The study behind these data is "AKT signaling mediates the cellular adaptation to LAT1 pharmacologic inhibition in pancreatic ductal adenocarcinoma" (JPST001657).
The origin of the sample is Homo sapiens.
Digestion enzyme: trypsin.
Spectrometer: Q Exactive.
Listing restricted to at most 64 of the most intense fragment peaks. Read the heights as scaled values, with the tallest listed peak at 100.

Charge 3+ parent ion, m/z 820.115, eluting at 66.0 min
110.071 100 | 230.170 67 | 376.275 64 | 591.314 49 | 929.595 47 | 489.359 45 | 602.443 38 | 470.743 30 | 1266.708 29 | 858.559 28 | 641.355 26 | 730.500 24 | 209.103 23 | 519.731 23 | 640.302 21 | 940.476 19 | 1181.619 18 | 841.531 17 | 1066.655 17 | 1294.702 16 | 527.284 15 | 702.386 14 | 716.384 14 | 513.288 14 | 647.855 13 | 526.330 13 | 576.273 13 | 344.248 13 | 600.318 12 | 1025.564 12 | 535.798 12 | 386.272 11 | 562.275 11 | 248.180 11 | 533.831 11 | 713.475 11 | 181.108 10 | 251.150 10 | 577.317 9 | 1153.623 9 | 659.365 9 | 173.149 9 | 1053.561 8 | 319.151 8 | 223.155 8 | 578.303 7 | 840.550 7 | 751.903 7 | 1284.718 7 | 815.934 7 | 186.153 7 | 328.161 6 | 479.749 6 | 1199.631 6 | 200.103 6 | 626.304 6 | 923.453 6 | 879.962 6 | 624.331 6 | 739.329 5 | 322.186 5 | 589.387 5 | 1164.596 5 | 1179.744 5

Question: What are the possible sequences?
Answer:
1. [+229.1629]-RAS[+79.9663]DGGANIQLHAQQLLK[+229.1629] | 0.99

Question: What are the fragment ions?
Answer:
- imm H, 110.071
- HA-CO internal, 181.108
- AQ internal, 200.103
- HA internal, 209.103
- LH-CO internal, 223.155
- whole tag, 230.170
- LH internal, 251.150
- LHA internal, 322.186
- AQQ internal, 328.161
- y(1), 376.275
- b(1), 386.272
- b(8)-H3PO4++, 470.743
- y(2), 489.359
- b(8)++, 519.731
- b(3)-H3PO4, 526.330
- b(9)-H3PO4++, 527.284
- y(7)++, 533.831
- b(9)++, 576.273
- b(10)-H3PO4++, 591.314
- y(3), 602.443
- b(10)++, 640.302
- b(4)-H3PO4, 641.355
- b(11)-H3PO4++, 647.855
- y(4)-NH3, 713.475
- b(12)-H3PO4++, 716.384
- y(4), 730.500
- b(4), 739.329
- b(13)-H3PO4++, 751.903
- b(14)-H3PO4++, 815.934
- y(5)-NH3, 841.531
- y(5), 858.559
- b(15)-H3PO4++, 879.962
- y(6), 929.595
- b(8)-H3PO4, 940.476
- b(9)-H3PO4, 1053.561
- y(7), 1066.655
- y(8), 1179.744
- b(10)-H3PO4, 1181.619
- b(11)-H3PO4, 1294.702

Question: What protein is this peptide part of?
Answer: Serine/threonine-protein kinase SIK3 (SIK3, Q9Y2K2), residues 549 to 566.

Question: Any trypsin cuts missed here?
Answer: Total missed: 1 (after R1).

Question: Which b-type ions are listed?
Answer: b1, b4, b8, b9 and b10.

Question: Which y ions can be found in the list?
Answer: y1, y2, y3, y4, y5, y6, y7 and y8.